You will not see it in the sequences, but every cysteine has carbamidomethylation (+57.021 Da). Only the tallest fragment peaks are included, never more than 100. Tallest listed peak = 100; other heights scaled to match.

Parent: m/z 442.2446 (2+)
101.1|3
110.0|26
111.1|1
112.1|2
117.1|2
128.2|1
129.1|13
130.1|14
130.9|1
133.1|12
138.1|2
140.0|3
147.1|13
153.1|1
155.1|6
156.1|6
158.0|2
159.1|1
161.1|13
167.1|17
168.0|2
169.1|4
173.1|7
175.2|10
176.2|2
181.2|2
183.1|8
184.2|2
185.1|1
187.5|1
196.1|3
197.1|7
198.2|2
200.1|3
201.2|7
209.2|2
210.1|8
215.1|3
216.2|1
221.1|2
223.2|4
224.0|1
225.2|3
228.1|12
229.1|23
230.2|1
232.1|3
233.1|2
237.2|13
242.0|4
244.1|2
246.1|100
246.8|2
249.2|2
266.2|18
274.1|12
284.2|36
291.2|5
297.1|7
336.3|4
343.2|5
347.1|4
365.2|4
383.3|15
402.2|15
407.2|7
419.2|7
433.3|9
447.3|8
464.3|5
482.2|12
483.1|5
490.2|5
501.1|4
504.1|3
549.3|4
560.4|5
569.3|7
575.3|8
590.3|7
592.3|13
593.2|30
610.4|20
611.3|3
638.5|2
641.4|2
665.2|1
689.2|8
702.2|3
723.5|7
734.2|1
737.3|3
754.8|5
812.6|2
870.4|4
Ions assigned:
- imm(H), 110.0
- y1-H2O, 129.1
- y1-NH3, 130.1
- a1, 133.1
- y1, 147.1
- a2, 246.1
- y2-H2O, 266.2
- b2, 274.1
- y2, 284.2
- y3-H2O, 365.2
- y3, 383.3
- b3, 402.2
- prec-H2O^2+, 433.3
- y4-H2O, 464.3
- y4, 482.2
- y4 13C, 483.1
- y5-NH3, 593.2
- y5, 610.4
- y5 13C, 611.3
- y6, 723.5
- b6, 737.3
Putative peptide: CIQVVHK (secure, 99%)
Modified residues: only the fixed ones; Formula: C38H66N12O10S; Precursor mass error: +0.1 ppm; Matched intensity: 52%; Bonds covered: 6 of 6; Precursor neutral mass: 882.475 Da; Order not fixed by the main ion series: none

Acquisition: The proteins underwent trypsin digestion. The mass spectrometer used for acquisition was Orbitrap Fusion Lumos. Fragment m/z values are accurate only to about 0.5.